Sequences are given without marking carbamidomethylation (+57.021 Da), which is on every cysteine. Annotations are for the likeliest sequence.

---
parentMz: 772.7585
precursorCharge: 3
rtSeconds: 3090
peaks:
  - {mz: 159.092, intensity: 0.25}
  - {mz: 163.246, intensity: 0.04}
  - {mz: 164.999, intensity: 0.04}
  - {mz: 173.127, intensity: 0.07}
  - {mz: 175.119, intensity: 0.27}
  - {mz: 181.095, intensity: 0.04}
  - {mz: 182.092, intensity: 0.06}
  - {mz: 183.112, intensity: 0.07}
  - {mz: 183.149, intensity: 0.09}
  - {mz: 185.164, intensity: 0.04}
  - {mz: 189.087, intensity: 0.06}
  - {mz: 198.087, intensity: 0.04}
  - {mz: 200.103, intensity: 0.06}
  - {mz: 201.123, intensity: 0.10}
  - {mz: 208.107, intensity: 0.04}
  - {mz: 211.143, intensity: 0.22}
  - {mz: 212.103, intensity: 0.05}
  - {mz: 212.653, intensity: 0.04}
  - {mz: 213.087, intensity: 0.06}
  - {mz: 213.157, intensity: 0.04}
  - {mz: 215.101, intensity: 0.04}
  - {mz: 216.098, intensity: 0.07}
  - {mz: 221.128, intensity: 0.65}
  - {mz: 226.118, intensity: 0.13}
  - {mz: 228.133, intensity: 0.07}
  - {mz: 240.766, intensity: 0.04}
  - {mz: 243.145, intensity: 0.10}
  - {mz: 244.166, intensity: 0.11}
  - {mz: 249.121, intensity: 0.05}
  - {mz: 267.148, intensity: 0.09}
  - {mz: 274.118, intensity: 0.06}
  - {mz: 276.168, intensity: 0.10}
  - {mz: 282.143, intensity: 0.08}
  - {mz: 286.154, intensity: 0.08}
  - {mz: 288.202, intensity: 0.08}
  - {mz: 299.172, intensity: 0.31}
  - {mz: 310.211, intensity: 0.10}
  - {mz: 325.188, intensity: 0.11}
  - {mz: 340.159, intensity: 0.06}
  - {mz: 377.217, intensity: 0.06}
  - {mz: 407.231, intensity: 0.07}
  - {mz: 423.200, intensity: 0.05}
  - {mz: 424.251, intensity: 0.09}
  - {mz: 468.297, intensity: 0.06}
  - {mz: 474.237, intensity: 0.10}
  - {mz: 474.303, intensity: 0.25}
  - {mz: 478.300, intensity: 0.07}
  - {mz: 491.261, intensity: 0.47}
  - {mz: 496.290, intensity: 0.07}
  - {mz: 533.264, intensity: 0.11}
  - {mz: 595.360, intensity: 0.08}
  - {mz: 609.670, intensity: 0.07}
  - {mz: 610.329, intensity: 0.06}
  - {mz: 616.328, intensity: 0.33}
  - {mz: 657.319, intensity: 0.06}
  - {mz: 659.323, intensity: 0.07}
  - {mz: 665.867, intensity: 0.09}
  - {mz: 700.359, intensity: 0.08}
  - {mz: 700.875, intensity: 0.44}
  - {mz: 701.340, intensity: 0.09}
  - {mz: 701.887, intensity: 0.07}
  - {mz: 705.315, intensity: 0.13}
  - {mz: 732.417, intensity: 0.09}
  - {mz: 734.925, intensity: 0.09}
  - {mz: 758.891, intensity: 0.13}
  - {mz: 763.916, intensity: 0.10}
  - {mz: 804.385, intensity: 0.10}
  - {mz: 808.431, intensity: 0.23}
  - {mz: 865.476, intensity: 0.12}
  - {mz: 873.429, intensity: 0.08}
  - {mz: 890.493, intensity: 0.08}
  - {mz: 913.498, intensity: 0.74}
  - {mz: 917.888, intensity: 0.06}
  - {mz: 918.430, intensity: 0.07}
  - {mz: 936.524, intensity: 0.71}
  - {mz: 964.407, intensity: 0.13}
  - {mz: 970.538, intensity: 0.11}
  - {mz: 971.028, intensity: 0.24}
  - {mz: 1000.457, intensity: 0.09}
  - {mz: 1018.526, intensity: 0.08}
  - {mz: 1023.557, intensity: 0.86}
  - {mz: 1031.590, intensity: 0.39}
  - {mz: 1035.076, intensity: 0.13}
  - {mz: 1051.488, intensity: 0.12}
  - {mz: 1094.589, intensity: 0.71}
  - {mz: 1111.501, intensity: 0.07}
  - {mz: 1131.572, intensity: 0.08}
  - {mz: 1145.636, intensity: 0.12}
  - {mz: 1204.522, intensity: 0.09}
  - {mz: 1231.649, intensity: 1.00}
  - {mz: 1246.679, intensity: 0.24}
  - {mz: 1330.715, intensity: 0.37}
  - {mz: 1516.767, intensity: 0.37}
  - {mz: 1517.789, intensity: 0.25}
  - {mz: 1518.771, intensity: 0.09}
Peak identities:
y(1): 175.119
y(2): 276.168
y(4): 474.303
y(8): 936.524
y(9): 1023.557
y(10): 1094.589
y(11): 1231.649
y(11)^2+: 616.328
y(12): 1330.715
y(12)^2+: 665.867
y(13)^2+: 758.891
y(14)^2+: 808.431
y(16)^2+: 913.498
y(17)^2+: 970.538
b(2): 249.121
b(3): 377.217
b(4): 491.261
b(4)-17: 474.237
a(2): 221.128
internal VT-28: 173.127
internal VT-18: 183.112
internal PL-28: 183.149
internal LV-28: 185.164
internal VT: 201.123
internal PL: 211.143
internal NP: 212.103
internal LV: 213.157
internal KN: 243.145
internal VW: 286.154
internal PLV: 310.211
internal NPL: 325.188
internal NPLV: 424.251
internal PLVW: 496.290
internal PLVWV: 595.360
internal PLVWVH: 732.417
imm. W: 159.092
Top hit: TFKNPLVWVHASPEHVVVTR
Conf.: confident
Close rivals: none close
Theoretical neutral mass: 2315.2539 Da
Bond coverage: 13 of 19
Protein: Inter-alpha-trypsin inhibitor heavy chain H4 (ITIH4, Q14624)
Protein positions: 786-805
Residues the ladder does not order: T1-F2, P5-L6, P13-V16

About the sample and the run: The origin of the sample is Homo sapiens. Conditions of this sample: material: urine; method: MStern blot, Q Exactive, 75 min gradient, DDA. Fragmentation | HCD.